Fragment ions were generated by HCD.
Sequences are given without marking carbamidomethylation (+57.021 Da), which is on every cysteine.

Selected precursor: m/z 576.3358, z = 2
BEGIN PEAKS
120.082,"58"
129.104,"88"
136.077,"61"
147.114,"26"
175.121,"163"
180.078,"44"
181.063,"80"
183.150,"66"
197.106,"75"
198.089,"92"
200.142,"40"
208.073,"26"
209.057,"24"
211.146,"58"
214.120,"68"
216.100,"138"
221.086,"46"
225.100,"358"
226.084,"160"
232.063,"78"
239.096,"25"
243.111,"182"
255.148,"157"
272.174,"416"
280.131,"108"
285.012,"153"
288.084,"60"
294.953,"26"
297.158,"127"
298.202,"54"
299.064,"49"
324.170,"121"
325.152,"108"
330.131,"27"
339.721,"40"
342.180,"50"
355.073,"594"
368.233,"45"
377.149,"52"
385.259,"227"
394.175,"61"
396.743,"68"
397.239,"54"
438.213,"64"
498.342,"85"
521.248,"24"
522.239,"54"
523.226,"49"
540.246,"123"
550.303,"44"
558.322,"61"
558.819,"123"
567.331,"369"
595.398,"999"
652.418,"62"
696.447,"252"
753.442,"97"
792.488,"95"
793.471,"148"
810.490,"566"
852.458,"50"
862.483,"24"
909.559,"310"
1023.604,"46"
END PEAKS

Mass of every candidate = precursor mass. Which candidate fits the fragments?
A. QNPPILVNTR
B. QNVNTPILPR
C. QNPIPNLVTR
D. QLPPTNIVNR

(B)

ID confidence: 99%
Labelled peaks: 175.121 -> y1+ | 272.174 -> y2+ | 385.259 -> y3+ | 498.342 -> y4+ | 595.398 -> y5+ | 298.202 -> y5++ | 696.447 -> y6+ | 810.490 -> y7+ | 909.559 -> y8+ | 1023.604 -> y9+ | 243.111 -> b2+ | 342.180 -> b3+ | 255.148 -> y2-NH3+ | 368.233 -> y3-NH3+ | 339.721 -> y6-H2O++ | 793.471 -> y7-NH3+ | 396.743 -> y7-H2O++ | 397.239 -> y7-NH3++ | 225.100 -> b2-H2O+ | 226.084 -> b2-NH3+ | 324.170 -> b3-H2O+ | 325.152 -> b3-NH3+ | 438.213 -> b4-H2O+ | 540.246 -> b5-NH3+ | 862.483 -> b8-H2O+ | 567.331 -> parent-H2O++ | 183.150 -> int(PI-CO) | 198.089 -> int(NT-H2O) | 211.146 -> int(PI) | 214.120 -> int(NV) | 216.100 -> int(NT)